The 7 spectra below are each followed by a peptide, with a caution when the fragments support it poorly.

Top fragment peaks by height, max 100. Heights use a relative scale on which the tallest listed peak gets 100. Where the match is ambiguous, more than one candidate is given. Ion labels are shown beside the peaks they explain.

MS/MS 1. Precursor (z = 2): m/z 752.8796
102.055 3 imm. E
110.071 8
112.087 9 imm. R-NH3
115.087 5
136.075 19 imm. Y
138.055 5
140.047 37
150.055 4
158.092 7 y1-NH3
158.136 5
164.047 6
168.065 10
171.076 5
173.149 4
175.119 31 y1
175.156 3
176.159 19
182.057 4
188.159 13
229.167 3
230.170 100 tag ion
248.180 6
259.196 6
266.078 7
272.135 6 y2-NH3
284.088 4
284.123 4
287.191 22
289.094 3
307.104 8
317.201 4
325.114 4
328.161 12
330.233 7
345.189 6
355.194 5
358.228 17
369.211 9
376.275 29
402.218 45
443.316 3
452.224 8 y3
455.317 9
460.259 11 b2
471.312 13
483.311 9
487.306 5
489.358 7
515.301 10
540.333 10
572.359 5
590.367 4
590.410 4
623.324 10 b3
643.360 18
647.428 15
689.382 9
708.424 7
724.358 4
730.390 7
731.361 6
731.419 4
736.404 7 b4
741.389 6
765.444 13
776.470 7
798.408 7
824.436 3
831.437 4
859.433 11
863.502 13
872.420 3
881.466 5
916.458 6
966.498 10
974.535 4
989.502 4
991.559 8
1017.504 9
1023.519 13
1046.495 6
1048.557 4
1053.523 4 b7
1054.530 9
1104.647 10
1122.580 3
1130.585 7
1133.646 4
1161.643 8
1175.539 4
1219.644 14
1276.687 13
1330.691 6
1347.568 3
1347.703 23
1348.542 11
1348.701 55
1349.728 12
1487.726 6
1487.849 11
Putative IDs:
1. [TMT6plex]-TEYISTEYNR: 0.50
2. none of these: 0.50

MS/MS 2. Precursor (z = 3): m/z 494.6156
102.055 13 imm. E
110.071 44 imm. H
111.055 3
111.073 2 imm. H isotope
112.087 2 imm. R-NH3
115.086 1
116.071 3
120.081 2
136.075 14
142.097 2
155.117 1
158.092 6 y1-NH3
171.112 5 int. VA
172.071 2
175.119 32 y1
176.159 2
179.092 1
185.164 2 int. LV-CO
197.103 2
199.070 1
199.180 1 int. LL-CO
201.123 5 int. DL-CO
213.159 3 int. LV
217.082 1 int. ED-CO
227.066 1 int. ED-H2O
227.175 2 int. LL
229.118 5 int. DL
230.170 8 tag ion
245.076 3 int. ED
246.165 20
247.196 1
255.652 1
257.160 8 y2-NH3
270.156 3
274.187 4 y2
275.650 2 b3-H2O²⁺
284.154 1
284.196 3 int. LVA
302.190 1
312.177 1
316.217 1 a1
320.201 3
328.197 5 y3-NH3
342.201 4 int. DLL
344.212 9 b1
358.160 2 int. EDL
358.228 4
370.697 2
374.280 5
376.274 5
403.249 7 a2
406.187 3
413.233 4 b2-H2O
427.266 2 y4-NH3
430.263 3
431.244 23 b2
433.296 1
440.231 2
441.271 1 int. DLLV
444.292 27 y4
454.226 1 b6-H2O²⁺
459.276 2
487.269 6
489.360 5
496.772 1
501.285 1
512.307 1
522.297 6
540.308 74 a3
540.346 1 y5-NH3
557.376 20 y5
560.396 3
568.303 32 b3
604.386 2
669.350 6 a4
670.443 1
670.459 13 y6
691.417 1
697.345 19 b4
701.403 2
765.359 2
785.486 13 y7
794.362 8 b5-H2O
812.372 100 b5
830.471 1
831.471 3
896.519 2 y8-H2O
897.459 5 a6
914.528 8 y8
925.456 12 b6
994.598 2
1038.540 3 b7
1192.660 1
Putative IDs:
1. [TMT6plex]-NSHEDLLVAVR: 0.99
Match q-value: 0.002

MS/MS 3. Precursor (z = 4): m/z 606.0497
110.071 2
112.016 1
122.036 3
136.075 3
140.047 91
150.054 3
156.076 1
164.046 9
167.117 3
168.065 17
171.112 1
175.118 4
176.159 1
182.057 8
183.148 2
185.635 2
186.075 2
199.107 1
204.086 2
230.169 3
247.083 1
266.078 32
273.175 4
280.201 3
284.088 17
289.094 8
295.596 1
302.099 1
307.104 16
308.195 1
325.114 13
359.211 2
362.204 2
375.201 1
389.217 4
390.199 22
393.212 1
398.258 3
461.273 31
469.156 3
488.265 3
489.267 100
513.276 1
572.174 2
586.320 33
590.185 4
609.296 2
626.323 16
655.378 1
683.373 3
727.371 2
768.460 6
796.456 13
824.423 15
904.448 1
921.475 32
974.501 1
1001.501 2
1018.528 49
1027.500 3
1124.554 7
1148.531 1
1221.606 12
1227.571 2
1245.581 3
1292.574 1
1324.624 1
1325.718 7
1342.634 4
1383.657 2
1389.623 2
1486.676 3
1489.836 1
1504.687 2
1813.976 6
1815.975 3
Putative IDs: no peptide assigned

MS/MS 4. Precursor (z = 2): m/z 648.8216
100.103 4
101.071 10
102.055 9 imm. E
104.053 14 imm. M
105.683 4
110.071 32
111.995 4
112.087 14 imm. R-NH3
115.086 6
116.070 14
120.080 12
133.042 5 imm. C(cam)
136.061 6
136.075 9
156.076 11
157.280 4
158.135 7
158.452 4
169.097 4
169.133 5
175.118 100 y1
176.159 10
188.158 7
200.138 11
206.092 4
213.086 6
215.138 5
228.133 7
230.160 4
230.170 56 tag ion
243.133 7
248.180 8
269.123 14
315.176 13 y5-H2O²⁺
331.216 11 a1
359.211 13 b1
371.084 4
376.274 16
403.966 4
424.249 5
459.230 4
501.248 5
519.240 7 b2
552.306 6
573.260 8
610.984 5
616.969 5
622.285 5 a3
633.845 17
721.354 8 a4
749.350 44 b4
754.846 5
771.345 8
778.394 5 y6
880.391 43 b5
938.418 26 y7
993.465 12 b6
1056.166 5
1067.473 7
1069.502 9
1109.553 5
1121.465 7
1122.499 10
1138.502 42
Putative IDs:
1. [TMT6plex]-EC[Carbamidomethyl]MVMIER: 0.75
2. none of these: 0.25

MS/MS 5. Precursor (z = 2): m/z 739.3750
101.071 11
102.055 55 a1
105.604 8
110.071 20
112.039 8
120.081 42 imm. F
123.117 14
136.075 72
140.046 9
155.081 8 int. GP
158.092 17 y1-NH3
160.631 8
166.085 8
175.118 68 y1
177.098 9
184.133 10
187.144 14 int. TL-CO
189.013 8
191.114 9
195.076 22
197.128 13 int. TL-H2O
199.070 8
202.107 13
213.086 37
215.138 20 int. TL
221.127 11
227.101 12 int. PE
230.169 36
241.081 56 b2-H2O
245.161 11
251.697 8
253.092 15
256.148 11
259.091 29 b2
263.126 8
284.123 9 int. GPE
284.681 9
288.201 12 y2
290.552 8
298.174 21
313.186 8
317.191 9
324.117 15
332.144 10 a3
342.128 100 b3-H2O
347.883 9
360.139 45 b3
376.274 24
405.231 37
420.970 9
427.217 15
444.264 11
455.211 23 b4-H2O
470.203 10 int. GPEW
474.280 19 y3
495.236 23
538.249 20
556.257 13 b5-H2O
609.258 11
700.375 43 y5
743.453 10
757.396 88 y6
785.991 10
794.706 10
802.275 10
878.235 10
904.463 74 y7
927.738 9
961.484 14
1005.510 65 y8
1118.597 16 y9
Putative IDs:
1. [Acetyl]-SETLTFGPEWLR: 0.90
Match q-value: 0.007

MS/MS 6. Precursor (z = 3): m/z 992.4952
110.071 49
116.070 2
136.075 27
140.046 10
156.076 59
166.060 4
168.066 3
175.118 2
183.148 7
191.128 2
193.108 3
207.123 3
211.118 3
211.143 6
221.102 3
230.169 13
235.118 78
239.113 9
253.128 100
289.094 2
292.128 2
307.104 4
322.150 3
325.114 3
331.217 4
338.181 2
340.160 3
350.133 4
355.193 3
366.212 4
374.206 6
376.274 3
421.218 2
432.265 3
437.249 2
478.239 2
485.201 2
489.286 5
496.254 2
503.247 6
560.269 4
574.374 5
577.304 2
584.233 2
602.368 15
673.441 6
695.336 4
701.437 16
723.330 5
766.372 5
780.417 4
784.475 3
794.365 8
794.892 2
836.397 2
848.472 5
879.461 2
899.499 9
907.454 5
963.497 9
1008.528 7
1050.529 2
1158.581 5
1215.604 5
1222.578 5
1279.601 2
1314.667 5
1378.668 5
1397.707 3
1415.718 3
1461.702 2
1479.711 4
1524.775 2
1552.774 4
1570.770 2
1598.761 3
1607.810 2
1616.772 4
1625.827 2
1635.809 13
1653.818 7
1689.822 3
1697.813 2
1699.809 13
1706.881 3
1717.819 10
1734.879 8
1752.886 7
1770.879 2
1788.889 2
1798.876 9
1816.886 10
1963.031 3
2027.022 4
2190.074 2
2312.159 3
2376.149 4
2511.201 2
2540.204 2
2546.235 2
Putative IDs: not identified

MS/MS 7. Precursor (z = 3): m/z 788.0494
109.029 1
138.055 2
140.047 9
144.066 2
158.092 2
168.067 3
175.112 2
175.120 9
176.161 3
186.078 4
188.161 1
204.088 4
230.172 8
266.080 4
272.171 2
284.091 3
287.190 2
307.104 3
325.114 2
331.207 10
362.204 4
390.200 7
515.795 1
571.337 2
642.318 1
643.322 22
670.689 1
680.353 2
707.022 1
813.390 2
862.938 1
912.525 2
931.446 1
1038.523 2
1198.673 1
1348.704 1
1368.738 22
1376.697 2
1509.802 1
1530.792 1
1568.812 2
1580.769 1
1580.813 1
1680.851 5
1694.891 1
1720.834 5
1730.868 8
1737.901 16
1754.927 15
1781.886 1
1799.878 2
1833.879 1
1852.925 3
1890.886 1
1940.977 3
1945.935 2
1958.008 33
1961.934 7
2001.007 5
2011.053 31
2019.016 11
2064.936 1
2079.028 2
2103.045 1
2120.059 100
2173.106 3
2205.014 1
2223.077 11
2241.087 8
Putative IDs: no reliable match

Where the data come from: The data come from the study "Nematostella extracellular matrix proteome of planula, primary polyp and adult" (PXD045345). Sample: Nematostella vectensis. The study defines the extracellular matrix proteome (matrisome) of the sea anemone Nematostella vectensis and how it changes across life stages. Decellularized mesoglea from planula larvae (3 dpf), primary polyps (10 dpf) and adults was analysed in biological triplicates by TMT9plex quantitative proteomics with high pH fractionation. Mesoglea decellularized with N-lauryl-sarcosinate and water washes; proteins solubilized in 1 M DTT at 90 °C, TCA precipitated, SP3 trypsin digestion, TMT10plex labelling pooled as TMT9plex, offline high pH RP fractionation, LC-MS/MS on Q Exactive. Proteins were cut into peptides with trypsin. Data acquired on Q Exactive.